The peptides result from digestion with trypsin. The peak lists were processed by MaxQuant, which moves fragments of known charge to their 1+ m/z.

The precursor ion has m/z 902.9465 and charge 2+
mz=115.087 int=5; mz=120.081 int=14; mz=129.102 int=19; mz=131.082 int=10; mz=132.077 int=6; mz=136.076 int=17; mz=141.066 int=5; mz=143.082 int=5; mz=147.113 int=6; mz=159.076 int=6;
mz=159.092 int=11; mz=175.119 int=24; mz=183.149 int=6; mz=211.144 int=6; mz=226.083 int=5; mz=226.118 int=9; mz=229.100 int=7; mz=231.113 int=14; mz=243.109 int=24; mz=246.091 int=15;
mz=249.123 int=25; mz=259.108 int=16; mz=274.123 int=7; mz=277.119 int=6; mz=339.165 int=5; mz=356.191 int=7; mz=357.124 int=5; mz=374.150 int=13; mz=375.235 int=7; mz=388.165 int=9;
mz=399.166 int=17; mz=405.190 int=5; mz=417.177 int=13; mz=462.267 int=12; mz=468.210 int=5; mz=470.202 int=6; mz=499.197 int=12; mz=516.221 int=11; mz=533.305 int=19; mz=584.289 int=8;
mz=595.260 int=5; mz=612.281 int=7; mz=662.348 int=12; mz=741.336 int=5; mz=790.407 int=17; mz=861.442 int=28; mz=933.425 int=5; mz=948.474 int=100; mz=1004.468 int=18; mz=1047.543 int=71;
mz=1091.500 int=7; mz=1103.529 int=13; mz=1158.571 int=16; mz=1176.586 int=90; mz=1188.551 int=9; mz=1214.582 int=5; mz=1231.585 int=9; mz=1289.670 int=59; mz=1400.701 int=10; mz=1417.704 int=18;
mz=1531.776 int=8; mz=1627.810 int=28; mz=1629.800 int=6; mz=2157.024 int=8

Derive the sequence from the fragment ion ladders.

Neutral precursor mass: 1803.878 Da, from m/z 902.9465 at charge 2+.

Start at 19.018 (water plus a proton) and follow the y series from the C-terminus:
y1 175.119: +156.101 = R
y3 375.235: +200.116 = possibly L/I + S, or T + V
y4 462.267: +87.032 = S
y5 533.305: +71.038 = A
y6 662.348: +129.043 = E
y7 790.407: +128.059 = Q
y8 861.442: +71.035 = A
y9 948.474: +87.032 = S
y10 1047.543: +99.069 = V
y11 1176.586: +129.043 = E
y12 1289.670: +113.084 = L/I
y14 1531.776: +242.106 = possibly N + Q
From the end of the y ladder to the whole peptide (MH+): 273.11 = possibly C(+57.02) + L/I, or S + W

Start at 1.007 (a proton) and follow the b series from the N-terminus:
b2 143.082: +142.075 = a mass that would fit A + A
b3 274.123: +131.041 = M
b4 388.165: +114.042 = N
b5 516.221: +128.056 = Q

What the steps support is <142.075>MNQLEVSAQEAS<200.116>R; they leave the rest open. L is written for L/I.

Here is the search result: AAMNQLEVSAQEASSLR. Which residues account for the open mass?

Gap 142.075 -> AA (142.074)
Gap 200.116 -> SL (200.116)
Its calculated mass is 1803.879 Da, and the precursor gives 1803.878.

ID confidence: 99%
Identified fragments:
948.474  y9
1176.586  y11
1047.543  y10
1289.670  y12
861.442  y8
243.109  internal NQ
175.119  y1
533.305  y5
790.407  y7
1158.571  y11-H2O
246.091  internal MN
374.150  internal MNQ
462.267  y4
499.197  b5-NH3
662.348  y6
516.221  b5
1400.701  y13-NH3
131.082  internal SA-CO
388.165  b4
1531.776  y14
612.281  b6-NH3
375.235  y3
356.191  internal NQL
274.123  b3
159.076  internal SA
115.087  a2
143.082  b2
141.066  internal SA-H2O